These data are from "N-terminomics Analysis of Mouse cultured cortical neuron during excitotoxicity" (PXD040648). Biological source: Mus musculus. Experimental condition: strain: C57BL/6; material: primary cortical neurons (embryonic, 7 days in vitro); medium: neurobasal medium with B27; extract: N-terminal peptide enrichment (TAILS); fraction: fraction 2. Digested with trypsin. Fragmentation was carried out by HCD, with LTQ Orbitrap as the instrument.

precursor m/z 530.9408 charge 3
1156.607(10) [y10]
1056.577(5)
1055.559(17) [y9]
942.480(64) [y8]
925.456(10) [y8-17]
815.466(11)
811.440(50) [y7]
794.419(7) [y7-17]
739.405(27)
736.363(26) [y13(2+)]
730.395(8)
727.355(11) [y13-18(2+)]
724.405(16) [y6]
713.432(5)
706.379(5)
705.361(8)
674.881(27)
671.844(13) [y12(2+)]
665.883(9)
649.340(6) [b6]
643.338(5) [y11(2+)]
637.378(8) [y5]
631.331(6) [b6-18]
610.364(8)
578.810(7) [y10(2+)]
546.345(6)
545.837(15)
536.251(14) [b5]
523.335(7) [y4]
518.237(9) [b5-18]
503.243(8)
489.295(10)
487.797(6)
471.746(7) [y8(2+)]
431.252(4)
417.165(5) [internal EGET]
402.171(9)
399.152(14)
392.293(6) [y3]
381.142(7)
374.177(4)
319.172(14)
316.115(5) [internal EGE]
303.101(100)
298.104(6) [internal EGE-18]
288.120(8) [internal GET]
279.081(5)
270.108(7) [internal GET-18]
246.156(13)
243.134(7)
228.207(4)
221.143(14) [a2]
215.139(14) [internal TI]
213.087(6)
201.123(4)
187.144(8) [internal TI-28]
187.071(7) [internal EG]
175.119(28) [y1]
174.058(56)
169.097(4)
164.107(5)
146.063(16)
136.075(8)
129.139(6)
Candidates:
1) [Dimethyl:2H(4)]-SEGETIMSSNMGK[Dimethyl:2H(4)]R: highly likely, 90%
Elemental formula: C63H103[2H]8N19O24S2 | Calculated monoisotopic mass: 1589.7993 Da | Precursor mass error: +0.8 ppm | Backbone bonds with an ion: 12 of 13 | From protein: Coatomer subunit delta (Arcn1, Q5XJY5) | Position in protein: 244-257 | Measured neutral mass: 1589.801 Da | Stretches of unproven order: G12-K13